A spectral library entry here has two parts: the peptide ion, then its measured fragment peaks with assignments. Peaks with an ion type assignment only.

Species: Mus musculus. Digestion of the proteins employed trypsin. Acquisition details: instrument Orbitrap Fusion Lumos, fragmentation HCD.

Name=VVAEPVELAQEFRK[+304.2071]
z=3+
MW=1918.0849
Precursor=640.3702
- 120.081 <7%> = F immonium
- 169.134 <20%> = PV-CO internal
- 171.113 <5%> = VA internal
- 171.149 <78%> = a2
- 173.092 <6%> = AE-CO internal
- 197.128 <11%> = PV internal
- 199.144 <64%> = b2
- 201.087 <12%> = AE internal
- 270.182 <26%> = b3
- 300.155 <7%> = VAE internal
- 305.215 <15%> = intact tag
- 326.171 <12%> = EPV internal
- 451.321 <27%> = y1
- 541.818 <12%> = y6++
- 598.361 <22%> = y7++
- 662.882 <36%> = y8++
- 712.417 <21%> = y9++
- 760.943 <100%> = y10++
- 825.464 <14%> = y11++
- 860.982 <39%> = y12++
- 1011.596 <4%> = y5
- 1082.629 <7%> = y6
- 1195.718 <5%> = y7
- 1324.756 <6%> = y8
Probability: 99%

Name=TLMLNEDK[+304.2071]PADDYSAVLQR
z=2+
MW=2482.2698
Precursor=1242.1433
- 175.119 <19%> = y1
- 187.144 <41%> = a2
- 215.139 <45%> = b2
- 303.178 <12%> = y2
- 305.215 <35%> = intact tag
- 346.178 <22%> = b3
- 399.235 <13%> = y3-NH3
- 833.956 <78%> = y12++
- 836.464 <100%> = y7
- 951.492 <78%> = y8
- 1066.515 <14%> = y9
- 1232.667 <9%> = b8-NH3
- 1234.606 <95%> = y11
- 1249.685 <20%> = b8
Probability: 99%